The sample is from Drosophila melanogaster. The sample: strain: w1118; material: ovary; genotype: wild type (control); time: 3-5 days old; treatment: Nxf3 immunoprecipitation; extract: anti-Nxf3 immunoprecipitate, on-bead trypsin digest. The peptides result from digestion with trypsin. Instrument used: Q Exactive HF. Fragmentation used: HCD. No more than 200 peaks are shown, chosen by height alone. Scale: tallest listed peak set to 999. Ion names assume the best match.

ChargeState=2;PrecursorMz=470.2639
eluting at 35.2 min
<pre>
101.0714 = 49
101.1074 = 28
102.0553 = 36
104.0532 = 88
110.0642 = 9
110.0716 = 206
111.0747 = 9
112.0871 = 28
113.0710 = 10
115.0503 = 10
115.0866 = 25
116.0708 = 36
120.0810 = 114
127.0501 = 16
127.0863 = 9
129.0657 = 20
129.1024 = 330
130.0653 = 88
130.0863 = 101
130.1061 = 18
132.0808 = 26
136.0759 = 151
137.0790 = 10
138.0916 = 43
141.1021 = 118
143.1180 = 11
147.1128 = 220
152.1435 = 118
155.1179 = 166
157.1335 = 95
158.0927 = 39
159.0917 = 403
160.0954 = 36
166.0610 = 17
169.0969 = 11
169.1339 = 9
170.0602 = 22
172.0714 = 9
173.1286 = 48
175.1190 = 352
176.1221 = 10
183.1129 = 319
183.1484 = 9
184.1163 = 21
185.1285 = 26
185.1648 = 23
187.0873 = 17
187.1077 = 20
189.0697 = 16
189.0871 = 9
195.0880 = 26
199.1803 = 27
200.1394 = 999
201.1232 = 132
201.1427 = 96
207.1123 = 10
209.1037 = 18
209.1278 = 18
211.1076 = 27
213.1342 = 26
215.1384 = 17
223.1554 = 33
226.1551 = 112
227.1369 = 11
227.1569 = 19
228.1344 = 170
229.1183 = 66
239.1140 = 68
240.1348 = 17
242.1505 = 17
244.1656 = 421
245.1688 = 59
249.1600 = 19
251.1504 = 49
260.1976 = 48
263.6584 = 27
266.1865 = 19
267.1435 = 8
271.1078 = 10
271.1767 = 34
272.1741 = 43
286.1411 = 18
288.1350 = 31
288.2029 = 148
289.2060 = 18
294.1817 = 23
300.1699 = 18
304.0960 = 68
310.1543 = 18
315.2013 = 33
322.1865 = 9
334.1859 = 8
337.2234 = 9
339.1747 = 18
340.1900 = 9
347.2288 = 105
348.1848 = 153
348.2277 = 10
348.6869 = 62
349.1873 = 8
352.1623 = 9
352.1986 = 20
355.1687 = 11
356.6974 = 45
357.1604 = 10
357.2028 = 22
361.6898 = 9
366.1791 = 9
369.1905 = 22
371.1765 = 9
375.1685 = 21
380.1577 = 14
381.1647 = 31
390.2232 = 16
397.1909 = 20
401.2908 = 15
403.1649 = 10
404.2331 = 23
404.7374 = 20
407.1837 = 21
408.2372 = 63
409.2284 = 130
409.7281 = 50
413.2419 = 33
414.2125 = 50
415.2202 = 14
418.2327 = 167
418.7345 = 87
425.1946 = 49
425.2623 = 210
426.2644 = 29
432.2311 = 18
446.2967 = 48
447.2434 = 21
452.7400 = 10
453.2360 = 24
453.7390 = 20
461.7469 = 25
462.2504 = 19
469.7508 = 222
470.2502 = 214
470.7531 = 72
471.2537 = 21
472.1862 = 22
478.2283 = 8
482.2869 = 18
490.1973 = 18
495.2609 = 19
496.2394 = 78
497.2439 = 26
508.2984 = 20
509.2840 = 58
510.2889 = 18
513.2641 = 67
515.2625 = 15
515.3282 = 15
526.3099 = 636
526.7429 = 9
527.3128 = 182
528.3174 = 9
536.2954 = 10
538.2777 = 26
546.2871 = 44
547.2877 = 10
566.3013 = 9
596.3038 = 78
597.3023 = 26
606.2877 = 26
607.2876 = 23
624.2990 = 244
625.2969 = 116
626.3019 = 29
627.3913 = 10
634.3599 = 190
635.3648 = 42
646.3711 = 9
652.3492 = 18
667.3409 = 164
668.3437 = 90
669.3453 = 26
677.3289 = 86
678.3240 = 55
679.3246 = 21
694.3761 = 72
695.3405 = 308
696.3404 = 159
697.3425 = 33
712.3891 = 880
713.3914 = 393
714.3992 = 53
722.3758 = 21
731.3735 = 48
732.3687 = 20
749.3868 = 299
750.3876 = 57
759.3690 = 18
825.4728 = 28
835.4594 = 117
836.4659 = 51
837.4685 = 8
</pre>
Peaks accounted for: 175.1190 is y1, 288.2029 is y2, 425.2623 is y3, 526.3099 is y4, 263.6584 is y4++, 712.3891 is y5, 356.6974 is y5++, 825.4728 is y6, 413.2419 is y6++, 228.1344 is b2, 414.2125 is b3, 515.2625 is b4, 158.0927 is y1-NH3, 271.1767 is y2-NH3, 408.2372 is y3-NH3, 508.2984 is y4-H2O, 509.2840 is y4-NH3, 694.3761 is y5-H2O, 348.1848 is y5-NH3++, 404.2331 is y6-H2O++, 211.1076 is b2-NH3, 397.1909 is b3-NH3, 200.1394 is a2, 461.7469 is parent-NH3++, 223.1554 is int(HL-CO), 239.1140 is int(TH), 251.1504 is int(HL), 272.1741 is int(LW-CO), 288.1350 is int(WT), 300.1699 is int(LW), 334.1859 is int(THL-H2O), 352.1986 is int(THL), 407.1837 is int(WTH-H2O), 425.1946 is int(WTH), 538.2777 is int(LWTH), 110.0716 is imm H, 112.0871 is imm R-NH3, 159.0917 is imm W, 111.0747 is imm H 13C, 160.0954 is imm W 13C, 176.1221 is y1 13C, 201.1427 is a2 13C, 289.2060 is y2 13C, 348.6869 is y5-NH3++ 13C, 349.1873 is y5-NH3++ 13C2, 357.2028 is y5++ 13C, 404.7374 is y6-H2O++ 13C, 415.2202 is b3 13C, 426.2644 is y3 13C, 462.2504 is parent-NH3++ 13C, 510.2889 is y4-NH3 13C, 527.3128 is y4 13C, 528.3174 is y4 13C2, 713.3914 is y5 13C, 714.3992 is y5 13C2
Possible identities:
1. NLWTHLR	0.99
Modifications: none
Monoisotopic mass: 938.5086 Da
Error: +4.9 ppm
Matched intensity: 43%
Bond coverage: 6 of 6
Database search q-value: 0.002
Species: Drosophila melanogaster
Peptide ends: one end was not made by the enzyme
Order not shown by the fragments: none